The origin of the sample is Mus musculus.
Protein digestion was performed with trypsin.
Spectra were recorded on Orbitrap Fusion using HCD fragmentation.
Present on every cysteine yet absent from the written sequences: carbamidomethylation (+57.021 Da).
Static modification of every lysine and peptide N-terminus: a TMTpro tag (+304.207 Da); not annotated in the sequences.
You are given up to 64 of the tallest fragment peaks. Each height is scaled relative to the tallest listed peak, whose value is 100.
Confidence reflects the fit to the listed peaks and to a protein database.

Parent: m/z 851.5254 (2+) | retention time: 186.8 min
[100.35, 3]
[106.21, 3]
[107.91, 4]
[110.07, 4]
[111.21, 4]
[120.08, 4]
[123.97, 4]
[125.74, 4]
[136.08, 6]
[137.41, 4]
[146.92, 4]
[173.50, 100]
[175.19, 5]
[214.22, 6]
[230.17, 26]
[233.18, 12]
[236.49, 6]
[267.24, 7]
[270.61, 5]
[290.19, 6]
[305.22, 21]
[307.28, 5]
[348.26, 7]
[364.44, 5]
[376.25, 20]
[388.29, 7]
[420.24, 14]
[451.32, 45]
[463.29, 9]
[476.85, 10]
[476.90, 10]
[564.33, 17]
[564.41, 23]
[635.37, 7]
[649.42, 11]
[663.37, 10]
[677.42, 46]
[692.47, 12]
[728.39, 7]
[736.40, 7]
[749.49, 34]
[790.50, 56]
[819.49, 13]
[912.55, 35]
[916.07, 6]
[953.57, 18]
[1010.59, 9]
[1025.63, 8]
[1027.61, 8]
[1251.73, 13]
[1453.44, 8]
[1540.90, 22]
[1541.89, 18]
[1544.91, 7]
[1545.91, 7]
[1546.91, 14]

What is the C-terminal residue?
K = lysine.

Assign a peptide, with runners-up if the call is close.
ASTLLYGQLK
Conf.: 0.99

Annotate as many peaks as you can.
136.08: imm Y | 305.22: intact tag | 348.26: a(1) | 376.25: b(1) | 451.32: y(1) | 463.29: b(2) | 564.33: b(3) | 564.41: y(2) | 649.42: a(4) | 677.42: b(4) | 692.47: y(3) | 749.49: y(4) | 790.50: b(5) | 912.55: y(5) | 953.57: b(6) | 1010.59: b(7) | 1025.63: y(6) | 1251.73: b(9)